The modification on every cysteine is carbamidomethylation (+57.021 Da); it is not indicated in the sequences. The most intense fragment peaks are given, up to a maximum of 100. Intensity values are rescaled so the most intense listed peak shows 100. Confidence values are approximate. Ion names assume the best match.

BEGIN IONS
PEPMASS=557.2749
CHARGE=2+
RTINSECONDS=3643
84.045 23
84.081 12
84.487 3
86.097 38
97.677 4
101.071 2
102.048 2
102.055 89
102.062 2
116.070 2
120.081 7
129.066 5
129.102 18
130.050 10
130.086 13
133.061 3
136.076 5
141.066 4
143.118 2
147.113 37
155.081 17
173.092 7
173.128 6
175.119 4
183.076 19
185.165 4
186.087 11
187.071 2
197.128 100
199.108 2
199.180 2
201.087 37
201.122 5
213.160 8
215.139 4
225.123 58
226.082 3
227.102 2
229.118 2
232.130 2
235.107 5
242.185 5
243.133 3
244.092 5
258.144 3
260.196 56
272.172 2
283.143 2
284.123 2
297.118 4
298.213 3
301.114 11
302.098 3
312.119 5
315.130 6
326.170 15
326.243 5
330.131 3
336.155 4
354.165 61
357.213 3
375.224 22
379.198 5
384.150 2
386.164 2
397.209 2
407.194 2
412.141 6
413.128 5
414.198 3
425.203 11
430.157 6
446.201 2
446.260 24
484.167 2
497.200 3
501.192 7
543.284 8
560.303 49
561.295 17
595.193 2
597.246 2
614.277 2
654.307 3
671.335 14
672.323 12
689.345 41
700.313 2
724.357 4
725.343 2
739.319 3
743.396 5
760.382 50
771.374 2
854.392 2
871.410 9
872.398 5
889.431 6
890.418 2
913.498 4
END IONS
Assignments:
y1 +K: 147.113
y2 +L: 260.196
y3 +D: 375.224
y4 +A: 446.260
y5 +N: 560.303
y6 +E: 689.345
y7 +A: 760.382
y8 +E: 889.431
b2 +[-17.0265]-QL: 225.123
b3 +E: 354.165
b4 +A: 425.203
b7 +ENA: 739.319
y1-H2O: 129.102
y1-NH3: 130.086
y2-H2O: 242.185
y3-H2O: 357.213
y6-H2O: 671.335
y6-NH3: 672.323
y8-H2O: 871.410
y8-NH3: 872.398
b3-H2O: 336.155
b4-H2O: 407.194
a1: 84.045
a2: 197.128
a3: 326.170
a4: 397.209
int EA-CO: 173.092
int EA-H2O: 183.076
int NA: 186.087
int AD: 187.071
int EA: 201.087
int DL-CO: 201.122
int LE-CO: 215.139
int EN-H2O: 226.082
int DL: 229.118
int LE: 243.133
int EN: 244.092
int AEN-H2O: 297.118
int NAD: 301.114
int EAE-H2O: 312.119
int AEN: 315.130
int EAE: 330.131
int AENA: 386.164
int NADL: 414.198
int ENAD: 430.157
imm(K-NH3): 84.081
imm(L/I): 86.097
imm(Q): 101.071
imm(E): 102.055
Peptide call: [-17.0265]-QLEAENADLK
Conf.: firm
Mods: cyclisation to pyroglutamate on the N-terminus | Formula: C47H76N12O19 | Share of listed intensity explained: 81% | Cleavages seen: 8 of 9 | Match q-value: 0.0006 | Precursor neutral mass: 1112.535 Da | Residues the ladder does not order: Q1-L2

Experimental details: The digestion used trypsin. Spectra were acquired by HCD fragmentation; the instrument was Q Exactive Plus.